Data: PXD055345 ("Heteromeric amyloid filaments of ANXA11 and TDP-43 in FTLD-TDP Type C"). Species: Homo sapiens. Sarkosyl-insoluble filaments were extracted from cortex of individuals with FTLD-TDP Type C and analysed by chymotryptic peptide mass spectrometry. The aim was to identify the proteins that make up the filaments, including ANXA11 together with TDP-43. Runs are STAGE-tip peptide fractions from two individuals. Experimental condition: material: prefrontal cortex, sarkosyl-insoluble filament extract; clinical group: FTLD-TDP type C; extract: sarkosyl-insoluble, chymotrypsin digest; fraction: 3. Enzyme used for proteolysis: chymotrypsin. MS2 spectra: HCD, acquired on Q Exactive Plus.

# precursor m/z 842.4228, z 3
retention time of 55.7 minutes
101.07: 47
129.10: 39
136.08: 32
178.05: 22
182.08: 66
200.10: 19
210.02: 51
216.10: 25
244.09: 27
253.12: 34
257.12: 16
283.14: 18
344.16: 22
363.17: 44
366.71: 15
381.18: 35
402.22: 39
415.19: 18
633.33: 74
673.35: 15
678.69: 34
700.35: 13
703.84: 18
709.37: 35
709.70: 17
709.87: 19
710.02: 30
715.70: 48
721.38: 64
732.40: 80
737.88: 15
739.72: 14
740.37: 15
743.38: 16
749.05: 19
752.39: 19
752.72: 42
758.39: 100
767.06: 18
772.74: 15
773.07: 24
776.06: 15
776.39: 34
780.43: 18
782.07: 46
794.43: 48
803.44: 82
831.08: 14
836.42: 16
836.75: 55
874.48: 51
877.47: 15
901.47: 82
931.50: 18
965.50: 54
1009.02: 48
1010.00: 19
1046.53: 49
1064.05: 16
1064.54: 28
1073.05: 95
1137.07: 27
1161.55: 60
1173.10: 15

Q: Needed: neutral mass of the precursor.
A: 2524.247 Da, the result of (m/z minus 1.00728) times 3.

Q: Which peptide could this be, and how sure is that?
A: RYLAEVAAGDDKKGIVDQSQQAY (prob. 99%)

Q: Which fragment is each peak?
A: 1073.05 b20++, 901.47 b17++, 803.44 b7, 732.40 b6, 633.33 b5, 182.08 y1, 1161.55 b11, 836.75 parent-NH3+++, 965.50 b18++, 874.48 b8, 1046.53 b10, 794.43 b15++, 1009.02 b19++, 101.07 immonium Q, 363.17 y3-H2O, 402.22 b7++, 709.37 b13++, 381.18 y3, 253.12 y2, 136.08 immonium Y, 1064.54 b20-NH3++, 244.09 int. DQ, 1137.07 b21++, 216.10 int. QS, 344.16 int. QSQ, 200.10 int. QA, 931.50 b9, 415.19 int. SQQA, 836.42 parent-H2O+++, 257.12 int. QQ, 1064.05 b20-H2O++, 366.71 b6++, 740.37 y13++, 737.88 b14++

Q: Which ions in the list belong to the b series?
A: b5, b6, b7, b8, b9, b10, b11, b13, b14, b15, b17, b18, b19, b20 and b21.

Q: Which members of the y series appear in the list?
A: y1, y2, y3 and y13.

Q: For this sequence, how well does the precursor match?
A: The calculated value is m/z 842.4259, and the resulting error is -3.6 ppm.